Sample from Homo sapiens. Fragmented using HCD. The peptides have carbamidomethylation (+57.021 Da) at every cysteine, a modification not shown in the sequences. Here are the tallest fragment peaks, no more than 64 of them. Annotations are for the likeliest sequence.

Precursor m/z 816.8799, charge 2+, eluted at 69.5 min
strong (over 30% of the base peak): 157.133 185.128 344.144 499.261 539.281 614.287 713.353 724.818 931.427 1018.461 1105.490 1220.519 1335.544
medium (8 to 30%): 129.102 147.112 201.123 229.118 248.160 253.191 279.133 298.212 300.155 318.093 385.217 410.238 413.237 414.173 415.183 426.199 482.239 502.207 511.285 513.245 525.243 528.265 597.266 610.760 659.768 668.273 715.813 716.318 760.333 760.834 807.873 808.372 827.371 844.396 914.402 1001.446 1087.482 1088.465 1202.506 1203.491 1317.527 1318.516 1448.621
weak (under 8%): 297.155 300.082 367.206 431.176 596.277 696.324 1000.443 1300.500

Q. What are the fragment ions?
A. 185.128 b2+; 1335.544 y12+; 157.133 a2+; 1105.490 y10+; 1018.461 y9+; 614.287 y5+; 931.427 y8+; 1220.519 y11+; 499.261 y4+; 724.818 y13++; 713.353 y6+; 344.144 int IDD; 844.396 y7+; 1318.516 y12-NH3+; 413.237 b4+; 1448.621 y13+; 229.118 int ID; 668.273 y12++; 1317.527 y12-H2O+; 248.160 y2+; 385.217 y3+; 808.372 parent-NH3++; 1088.465 y10-NH3+; 300.155 int AID; 415.183 int AIDD; 298.212 b3+; 1203.491 y11-NH3+; 147.112 y1+; 716.318 y13-H2O++ 13C; 129.102 y1-H2O+; 610.760 y11++; 715.813 y13-H2O++; 318.093 int DDS; 1202.506 y11-H2O+; 807.873 parent-H2O++; 597.266 y5-NH3+; 528.265 b5+; 201.123 int ID-CO; 914.402 y8-NH3+; 1087.482 y10-H2O+; 482.239 y4-NH3+; 760.834 y14++ 13C; 827.371 y7-NH3+; 760.333 y14++; 659.768 y12-NH3++; 431.176 int IDDS; 367.206 y3-H2O+; 1000.443 y9-H2O+; 596.277 y5-H2O+; 300.082 int DDS-H2O; 696.324 y6-NH3+

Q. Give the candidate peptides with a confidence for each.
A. LAIDDSSSMVDNHTK
Certainty: 99%
Other contenders: nothing close